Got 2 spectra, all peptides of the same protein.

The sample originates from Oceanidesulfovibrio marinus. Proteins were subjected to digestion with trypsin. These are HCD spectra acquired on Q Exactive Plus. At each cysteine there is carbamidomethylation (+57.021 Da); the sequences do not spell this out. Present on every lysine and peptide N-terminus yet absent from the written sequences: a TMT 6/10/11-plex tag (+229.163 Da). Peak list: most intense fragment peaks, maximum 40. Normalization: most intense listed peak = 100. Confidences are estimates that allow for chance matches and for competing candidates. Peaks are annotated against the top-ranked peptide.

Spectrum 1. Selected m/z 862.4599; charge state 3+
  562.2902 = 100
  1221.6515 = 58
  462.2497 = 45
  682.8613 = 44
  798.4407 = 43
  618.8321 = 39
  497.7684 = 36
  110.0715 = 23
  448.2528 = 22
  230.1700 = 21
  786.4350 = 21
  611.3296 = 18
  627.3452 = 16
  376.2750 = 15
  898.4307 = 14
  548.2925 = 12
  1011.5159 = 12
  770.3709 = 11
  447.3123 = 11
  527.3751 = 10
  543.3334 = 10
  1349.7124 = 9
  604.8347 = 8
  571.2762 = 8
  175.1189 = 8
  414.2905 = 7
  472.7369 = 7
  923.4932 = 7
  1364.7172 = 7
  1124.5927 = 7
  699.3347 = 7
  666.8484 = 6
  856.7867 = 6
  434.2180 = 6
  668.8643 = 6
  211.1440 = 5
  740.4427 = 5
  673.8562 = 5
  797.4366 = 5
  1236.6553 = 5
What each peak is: 175.1189 [y1], 434.2180 [y3], 571.2762 [y4], 699.3347 [y5], 770.3709 [y6], 898.4307 [y7], 1011.5159 [y8], 1124.5927 [y9], 1221.6515 [y10], 611.3296 [y10(2+)], 1349.7124 [y11], 414.2905 [b2], 543.3334 [b3], 786.4350 [b5], 923.4932 [b6], 462.2497 [b6(2+)], 497.7684 [b7(2+)], 562.2902 [b8(2+)], 1236.6553 [b9], 618.8321 [b9(2+)], 1364.7172 [b10], 682.8613 [b10(2+)], 666.8484 [y11-NH3(2+)], 673.8562 [b10-H2O(2+)], 856.7867 [p-NH3(3+)], 211.1440 [internal PL], 110.0715 [H immonium], 230.1700 [cleaved tag]
Proposed peptide: AIEWGHAELQPLLQAQHQMR - high, 99%

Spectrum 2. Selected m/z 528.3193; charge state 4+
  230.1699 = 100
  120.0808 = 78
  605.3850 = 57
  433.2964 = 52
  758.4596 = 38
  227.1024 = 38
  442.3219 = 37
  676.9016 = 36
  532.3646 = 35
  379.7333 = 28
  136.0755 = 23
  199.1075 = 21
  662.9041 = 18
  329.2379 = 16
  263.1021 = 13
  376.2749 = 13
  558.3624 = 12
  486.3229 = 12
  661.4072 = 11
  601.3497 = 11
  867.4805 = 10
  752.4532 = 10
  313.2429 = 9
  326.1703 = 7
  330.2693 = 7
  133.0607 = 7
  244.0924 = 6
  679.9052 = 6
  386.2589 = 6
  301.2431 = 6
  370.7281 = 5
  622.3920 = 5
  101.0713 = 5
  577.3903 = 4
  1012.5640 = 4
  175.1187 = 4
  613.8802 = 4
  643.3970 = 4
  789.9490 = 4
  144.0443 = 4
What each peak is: 376.2749 [y1], 433.2964 [y2], 532.3646 [y3], 661.4072 [y4], 758.4596 [y5], 379.7333 [y5(2+)], 558.3624 [y6(2+)], 622.3920 [y7(2+)], 679.9052 [y8(2+)], 329.2379 [b1], 442.3219 [b2], 605.3850 [b3], 752.4532 [b4], 867.4805 [b5], 676.9016 [b7(2+)], 789.9490 [b9(2+)], 643.3970 [y4-H2O], 370.7281 [y5-H2O(2+)], 613.8802 [y7-NH3(2+)], 301.2431 [a1], 577.3903 [a3], 199.1075 [internal PE-CO], 227.1024 [internal PE], 244.0924 [internal DQ], 263.1021 [internal FD], 326.1703 [internal PEV], 486.3229 [internal QK], 601.3497 [internal DQK], 101.0713 [Q immonium], 120.0808 [F immonium], 136.0755 [Y immonium], 230.1699 [cleaved tag]
Proposed peptide: VLYFDQKPEVGK - high, 99%

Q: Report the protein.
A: Polyribonucleotide nucleotidyltransferase (pnp, A0ABX6NLN8).

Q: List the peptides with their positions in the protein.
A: AIEWGHAELQPLLQAQHQMR (207-226), VLYFDQKPEVGK (618-629).

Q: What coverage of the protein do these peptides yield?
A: The peptides cover 32 of the 757 residues, i.e. 4%.